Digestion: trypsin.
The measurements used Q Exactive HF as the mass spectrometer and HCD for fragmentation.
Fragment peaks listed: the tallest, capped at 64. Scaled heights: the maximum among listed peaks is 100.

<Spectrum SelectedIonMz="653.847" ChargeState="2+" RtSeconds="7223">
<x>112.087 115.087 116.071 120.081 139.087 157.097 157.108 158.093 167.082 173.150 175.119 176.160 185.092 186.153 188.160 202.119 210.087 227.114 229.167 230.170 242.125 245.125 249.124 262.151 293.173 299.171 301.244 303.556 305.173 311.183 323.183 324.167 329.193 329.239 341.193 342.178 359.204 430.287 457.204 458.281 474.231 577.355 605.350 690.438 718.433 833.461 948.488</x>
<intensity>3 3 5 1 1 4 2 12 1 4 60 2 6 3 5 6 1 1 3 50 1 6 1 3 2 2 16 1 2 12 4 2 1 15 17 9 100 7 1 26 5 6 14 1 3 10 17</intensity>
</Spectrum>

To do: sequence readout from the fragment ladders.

A precursor at m/z 653.847 with charge 2+ means a neutral mass of 1305.679 Da.

Beginning at water plus a proton (19.018), read the y ions from the C-terminus:
y1 175.119: +156.101 = R
y2 262.151: +87.032 = S
y3 359.204: +97.053 = P
y4 474.231: +115.027 = D
What remains between the final y ion and the whole peptide (MH+)? 832.46 = a gap of unknown composition

Starting from a proton (1.007), the b series reads from the N-terminus:
b1 329.239: +328.232 = V with the terminal +229.16
b2 458.281: +129.042 = E
b3 605.350: +147.069 = F
b4 718.433: +113.083 = L/I
b5 833.461: +115.028 = D
b6 948.488: +115.027 = D
Final b -> MH+ less water: 340.19 = a gap of unknown composition

Matched peptide: [TMT6plex]-VEFLDDPSR. Calculated mass: 1305.677 Da. Caveat: nothing in these steps tells L from I.

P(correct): 0.99
Fragment ions: 112.087 = immonium R-NH3 | 120.081 = immonium F | 157.097 = int. PS-CO | 157.108 = y1-H2O | 158.093 = y1-NH3 | 167.082 = int. PS-H2O | 175.119 = y1 | 185.092 = int. PS | 230.170 = tag ion | 245.125 = y2-NH3 | 262.151 = y2 | 301.244 = a1 | 329.239 = b1 | 341.193 = y3-H2O | 342.178 = y3-NH3 | 359.204 = y3 | 430.287 = a2 | 457.204 = y4-NH3 | 458.281 = b2 | 474.231 = y4 | 577.355 = a3 | 605.350 = b3 | 690.438 = a4 | 718.433 = b4 | 833.461 = b5 | 948.488 = b6